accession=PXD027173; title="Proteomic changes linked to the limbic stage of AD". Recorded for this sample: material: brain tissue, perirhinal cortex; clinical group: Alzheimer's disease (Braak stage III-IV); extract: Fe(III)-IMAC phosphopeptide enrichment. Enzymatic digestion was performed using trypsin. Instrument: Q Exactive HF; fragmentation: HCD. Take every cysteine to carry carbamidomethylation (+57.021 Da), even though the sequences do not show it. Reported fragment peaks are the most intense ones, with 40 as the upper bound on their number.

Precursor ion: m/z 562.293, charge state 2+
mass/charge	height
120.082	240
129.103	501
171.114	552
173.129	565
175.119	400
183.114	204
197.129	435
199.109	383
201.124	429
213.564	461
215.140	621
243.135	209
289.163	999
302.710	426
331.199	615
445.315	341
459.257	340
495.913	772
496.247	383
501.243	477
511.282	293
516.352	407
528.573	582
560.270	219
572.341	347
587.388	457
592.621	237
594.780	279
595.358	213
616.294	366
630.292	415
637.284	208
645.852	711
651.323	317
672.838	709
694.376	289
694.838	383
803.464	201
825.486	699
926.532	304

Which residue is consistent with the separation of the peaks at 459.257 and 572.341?
Gap of 113.084 observed, consistent with residue mass 113.084 for leucine or isoleucine (L/I).

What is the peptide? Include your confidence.
VTAS[Phospho]LLGAPSK
How sure: 99%

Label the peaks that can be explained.
129.103 y1-H2O; 173.129 a2; 183.114 b2-H2O; 201.124 b2; 331.199 y3; 459.257 y5; 572.341 y6; 825.486 y9-H3PO4; 926.532 y10-H3PO4

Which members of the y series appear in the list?
y3, y5 and y6.

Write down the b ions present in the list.
b2.

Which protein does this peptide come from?
Serine/threonine-protein kinase MRCK beta (CDC42BPB, Q9Y5S2), residues 1178 to 1188.

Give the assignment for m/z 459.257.
Ion: y5. m/z: 459.257. Corresponds to the last 5 residues (GAPSK), charge 1+.